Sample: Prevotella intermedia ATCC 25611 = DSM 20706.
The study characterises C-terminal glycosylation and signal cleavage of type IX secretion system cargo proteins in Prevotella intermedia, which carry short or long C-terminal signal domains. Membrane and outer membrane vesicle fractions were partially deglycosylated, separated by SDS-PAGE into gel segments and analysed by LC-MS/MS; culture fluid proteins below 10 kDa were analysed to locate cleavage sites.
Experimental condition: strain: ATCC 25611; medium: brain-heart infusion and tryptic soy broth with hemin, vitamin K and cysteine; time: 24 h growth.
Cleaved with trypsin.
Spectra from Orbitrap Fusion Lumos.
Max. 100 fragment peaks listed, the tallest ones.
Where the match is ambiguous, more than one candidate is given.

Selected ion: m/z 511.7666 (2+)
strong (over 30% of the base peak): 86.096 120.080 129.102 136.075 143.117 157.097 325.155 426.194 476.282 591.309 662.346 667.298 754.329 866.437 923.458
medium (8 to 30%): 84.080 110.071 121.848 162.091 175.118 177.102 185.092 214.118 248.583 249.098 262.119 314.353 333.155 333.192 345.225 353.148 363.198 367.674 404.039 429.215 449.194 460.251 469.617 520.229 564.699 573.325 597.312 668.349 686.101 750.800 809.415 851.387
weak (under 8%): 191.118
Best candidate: VGGFADLSTR
Reliability: high, 99%
PTMs: none
Theoretical neutral mass: 1021.5193 Da
Measured neutral mass: 1021.519 Da
Residues the ladder does not order: S8-T9
Peak assignments: 86.096 is imm. L/I; 120.080 is imm. F; 129.102 is a(2); 157.097 is b(2); 175.118 is y(1); 214.118 is b(3); 262.119 is internal GGF; 333.155 is internal GGFA; 363.198 is y(3); 476.282 is y(4); 591.309 is y(5); 662.346 is y(6); 809.415 is y(7); 866.437 is y(8); 923.458 is y(9)
Probable second peptide in the scan: GLPSFAC[+57.0215]NR, charge 2, m/z 511.25; its peaks: 449.194 is y(3); 520.229 is y(4); 667.298 is y(5); 754.329 is y(6); 851.387 is y(7)